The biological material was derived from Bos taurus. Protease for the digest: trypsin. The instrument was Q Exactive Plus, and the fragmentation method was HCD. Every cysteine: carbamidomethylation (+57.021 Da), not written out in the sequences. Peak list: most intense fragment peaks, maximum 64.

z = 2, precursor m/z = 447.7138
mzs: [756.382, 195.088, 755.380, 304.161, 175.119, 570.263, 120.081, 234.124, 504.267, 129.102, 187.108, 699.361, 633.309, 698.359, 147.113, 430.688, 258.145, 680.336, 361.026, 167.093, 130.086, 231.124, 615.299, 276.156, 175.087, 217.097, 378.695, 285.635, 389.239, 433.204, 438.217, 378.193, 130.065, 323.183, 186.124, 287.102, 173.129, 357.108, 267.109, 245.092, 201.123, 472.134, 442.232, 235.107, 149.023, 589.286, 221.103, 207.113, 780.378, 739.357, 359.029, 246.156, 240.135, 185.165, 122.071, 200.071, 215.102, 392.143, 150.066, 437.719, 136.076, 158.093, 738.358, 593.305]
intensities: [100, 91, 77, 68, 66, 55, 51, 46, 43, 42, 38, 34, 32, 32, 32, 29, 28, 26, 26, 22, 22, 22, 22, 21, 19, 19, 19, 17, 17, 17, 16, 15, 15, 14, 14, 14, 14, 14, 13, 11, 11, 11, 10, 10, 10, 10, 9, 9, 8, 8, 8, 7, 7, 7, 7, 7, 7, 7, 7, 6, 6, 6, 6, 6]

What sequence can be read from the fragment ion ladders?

The 2+ precursor ion, m/z 447.7138, has neutral mass 893.413 Da.

The y-ion series, read from the C-terminus, with a start of 19.018 (water plus a proton):
y1 147.113: +128.095 = K
y2 276.156: +129.043 = E
y3 389.239: +113.083 = L/I
y4 504.267: +115.028 = D
y5 633.309: +129.042 = E
y6 780.378: +147.069 = F
Delta mass, final y ion to intact peptide (MH+): 114.04 = N

Matched peptide: NFEDIEK. Calculated mass: 893.413 Da. Caveat: nothing in these steps tells L from I.

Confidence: 0.99
Peak labels:
- 147.113: y1
- 276.156: y2
- 389.239: y3
- 504.267: y4
- 633.309: y5
- 780.378: y6
- 129.102: y1-H2O
- 130.086: y1-NH3
- 258.145: y2-H2O
- 615.299: y5-H2O
- 245.092: b2-NH3
- 234.124: a2
- 392.143: internal FED
- 120.081: imm(F)